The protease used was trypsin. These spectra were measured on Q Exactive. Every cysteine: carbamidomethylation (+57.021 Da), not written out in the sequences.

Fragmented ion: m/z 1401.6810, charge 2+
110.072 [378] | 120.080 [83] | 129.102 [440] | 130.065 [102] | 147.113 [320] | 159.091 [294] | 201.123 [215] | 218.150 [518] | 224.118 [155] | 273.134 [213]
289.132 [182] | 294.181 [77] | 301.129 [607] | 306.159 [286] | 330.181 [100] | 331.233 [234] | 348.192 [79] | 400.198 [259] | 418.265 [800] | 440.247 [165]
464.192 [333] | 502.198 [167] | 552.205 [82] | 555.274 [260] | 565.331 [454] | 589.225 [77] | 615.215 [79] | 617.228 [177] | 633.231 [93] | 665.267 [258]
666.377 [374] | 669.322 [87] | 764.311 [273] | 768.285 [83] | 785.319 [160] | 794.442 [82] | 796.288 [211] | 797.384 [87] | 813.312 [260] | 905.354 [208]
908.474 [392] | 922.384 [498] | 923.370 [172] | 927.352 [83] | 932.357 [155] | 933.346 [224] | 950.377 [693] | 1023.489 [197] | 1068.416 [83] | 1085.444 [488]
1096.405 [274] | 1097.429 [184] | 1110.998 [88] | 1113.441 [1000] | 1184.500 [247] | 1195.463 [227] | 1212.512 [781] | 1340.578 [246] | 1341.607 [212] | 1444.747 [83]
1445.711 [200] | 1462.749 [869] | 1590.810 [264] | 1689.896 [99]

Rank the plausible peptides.
1. WFDSNYHYVKPTLQDNQTFSLAK (99%)

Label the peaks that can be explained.
y1 +K (147.113), y2 +A (218.150), y3 +L (331.233), y4 +S (418.265), y5 +F (565.331), y6 +T (666.377), y7 +Q (794.442), y8 +N (908.474), y13 (1462.749), y15 +VK (1689.896), b6 (813.312), b7 +H (950.377), b8 +Y (1113.441), b9 +V (1212.512), y1-H2O (129.102), y2-NH3 (201.123), y13-H2O (1444.747), y13-NH3 (1445.711), b5-NH3 (633.231), b6-NH3 (796.288), b7-H2O (932.357), b7-NH3 (933.346), b8-NH3 (1096.405), b9-NH3 (1195.463), b18-NH3(2+) (1110.998), a2 (306.159), a6 (785.319), a7 (922.384), a8 (1085.444), int. YH-CO (273.134), int. YH (301.129), int. FSL-H2O (330.181), int. FSL (348.192), int. HYV (400.198), int. PTLQ (440.247), int. YHY (464.192), int. PTLQD (555.274), int. PTLQDN (669.322), imm. H (110.072), imm. F (120.080), imm. W (159.091)

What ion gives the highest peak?
The signal at m/z 1113.441 corresponds to b8, namely the first 8 residues (WFDSNYHY), charge 1+.

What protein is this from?
5-methyltetrahydropteroyltriglutamate--homocysteine S-methyltransferase (met-8, Q1K5P6), residues 116 to 138.

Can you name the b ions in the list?
b6, b7, b8 and b9.

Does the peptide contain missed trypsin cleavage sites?
No site was missed.